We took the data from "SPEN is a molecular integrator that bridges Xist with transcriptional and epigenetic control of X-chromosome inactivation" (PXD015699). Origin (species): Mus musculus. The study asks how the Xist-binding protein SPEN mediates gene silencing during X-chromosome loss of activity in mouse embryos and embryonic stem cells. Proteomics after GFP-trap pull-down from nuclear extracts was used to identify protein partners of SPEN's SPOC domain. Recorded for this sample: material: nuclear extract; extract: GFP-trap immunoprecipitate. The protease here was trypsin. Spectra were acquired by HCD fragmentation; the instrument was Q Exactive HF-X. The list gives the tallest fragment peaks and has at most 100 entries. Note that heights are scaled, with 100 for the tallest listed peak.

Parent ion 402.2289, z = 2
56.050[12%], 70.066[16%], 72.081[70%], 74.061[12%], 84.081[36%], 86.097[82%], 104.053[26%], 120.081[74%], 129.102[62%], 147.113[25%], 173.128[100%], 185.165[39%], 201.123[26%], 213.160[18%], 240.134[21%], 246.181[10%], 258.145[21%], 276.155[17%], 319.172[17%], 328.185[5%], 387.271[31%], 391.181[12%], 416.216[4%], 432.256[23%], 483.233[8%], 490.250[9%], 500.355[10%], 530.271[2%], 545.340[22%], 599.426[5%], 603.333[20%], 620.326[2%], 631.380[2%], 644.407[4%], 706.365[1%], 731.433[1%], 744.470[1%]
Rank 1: SLLVDEK
Conf.: 99%
Elemental formula: C35H62N8O13
Order taken from the database: S1-L2
Peak labels: immonium V (72.081); immonium K-NH3 (84.081); immonium L/I (86.097); y1-H2O+ (129.102); y1+ (147.113); a2+ (173.128); int. LV-CO (185.165); b2+ (201.123); int. LV (213.160); y2-H2O+ (258.145); y2+ (276.155); int. LVD (328.185); y3+ (391.181); y4+ (490.250); y5+ (603.333)
Likely interfering peptide: ASVLLGSR (2+, m/z 401.74): y3+ (319.172); y4+ (432.256); y5+ (545.340); y6+ (644.407)